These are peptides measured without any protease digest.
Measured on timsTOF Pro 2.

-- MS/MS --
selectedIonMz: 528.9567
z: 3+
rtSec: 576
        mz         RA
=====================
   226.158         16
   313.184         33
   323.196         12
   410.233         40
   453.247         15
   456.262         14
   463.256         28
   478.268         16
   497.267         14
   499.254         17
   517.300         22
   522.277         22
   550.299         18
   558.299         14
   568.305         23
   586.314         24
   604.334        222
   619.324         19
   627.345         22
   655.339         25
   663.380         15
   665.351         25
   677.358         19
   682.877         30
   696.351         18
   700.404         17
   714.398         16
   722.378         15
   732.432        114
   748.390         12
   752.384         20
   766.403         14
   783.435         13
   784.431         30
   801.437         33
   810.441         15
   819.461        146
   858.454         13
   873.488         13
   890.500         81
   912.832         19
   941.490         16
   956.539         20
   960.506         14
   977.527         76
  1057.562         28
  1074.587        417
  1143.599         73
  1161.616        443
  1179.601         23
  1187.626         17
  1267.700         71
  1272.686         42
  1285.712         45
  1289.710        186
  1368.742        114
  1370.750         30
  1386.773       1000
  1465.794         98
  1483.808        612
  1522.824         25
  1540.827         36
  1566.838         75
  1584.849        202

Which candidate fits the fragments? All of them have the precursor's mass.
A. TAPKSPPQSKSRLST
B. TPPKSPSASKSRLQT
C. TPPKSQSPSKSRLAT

B; TPPKSPSASKSRLQT. Matched b and y fragment ions: 3 for A, 14 for B and 6 for C.

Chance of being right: 0.99
Assignments:
ion	m/z
y4	517.300
y5	604.334
y6	732.432
y7	819.461
y7²⁺	410.233
y8	890.500
y9	977.527
y10	1074.587
y11	1161.616
y12	1289.710
y13	1386.773
y14	1483.808
b8	766.403
b14	1465.794
y5-H2O	586.314
y7-H2O	801.437
y8-NH3	873.488
y9-NH3	960.506
y10-NH3	1057.562
y11-H2O	1143.599
y12-NH3	1272.686
y13-H2O	1368.742
b7-H2O	677.358
b8-H2O	748.390
prec	1584.849
internal-PKS	313.184
internal-PKSPS	497.267
internal-PKSPSA	568.305